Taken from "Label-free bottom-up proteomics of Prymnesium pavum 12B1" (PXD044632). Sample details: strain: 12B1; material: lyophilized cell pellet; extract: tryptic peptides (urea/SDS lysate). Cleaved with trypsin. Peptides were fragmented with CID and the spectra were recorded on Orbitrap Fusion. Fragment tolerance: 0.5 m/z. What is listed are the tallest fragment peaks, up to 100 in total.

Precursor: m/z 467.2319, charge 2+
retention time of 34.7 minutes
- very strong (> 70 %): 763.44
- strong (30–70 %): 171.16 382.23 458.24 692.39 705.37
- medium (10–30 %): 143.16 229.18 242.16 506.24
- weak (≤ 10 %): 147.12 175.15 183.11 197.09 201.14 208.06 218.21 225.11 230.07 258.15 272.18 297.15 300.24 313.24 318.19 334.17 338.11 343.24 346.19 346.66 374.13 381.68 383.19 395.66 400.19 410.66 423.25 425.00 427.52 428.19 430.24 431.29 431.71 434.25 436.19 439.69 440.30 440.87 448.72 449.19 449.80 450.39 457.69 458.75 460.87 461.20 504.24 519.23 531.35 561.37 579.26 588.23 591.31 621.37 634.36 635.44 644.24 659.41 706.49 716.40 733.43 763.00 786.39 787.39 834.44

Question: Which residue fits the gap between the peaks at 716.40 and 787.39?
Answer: The step is 70.99; alanine (A) has residue mass 71.04 and matches it.

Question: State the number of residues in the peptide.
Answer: Number of residues: 8.

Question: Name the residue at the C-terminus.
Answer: That is lysine (K).

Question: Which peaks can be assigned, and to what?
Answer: 147.12 y1 +K | 218.21 y2 +A | 346.19 y3 +Q | 506.24 y4 +C(cam) | 692.39 y5 +W | 763.44 y6 +A | 382.23 y6^2 | 431.71 y7^2 +V | 171.16 b2 +AV | 242.16 b3 +A | 428.19 b4 +W | 716.40 b6 +C(cam)Q | 787.39 b7 +A | 201.14 y2-NH3 | 143.16 a2 | 458.24 precursor-H2O^2

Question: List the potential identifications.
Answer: AVAWC(cam)QAK, probability 99%

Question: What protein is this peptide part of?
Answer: Uncharacterized protein (AB1Y20_016688, A0AB34IBH6), residues 139 to 146.

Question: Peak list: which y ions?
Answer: y1, y2, y3, y4, y5, y6 and y7.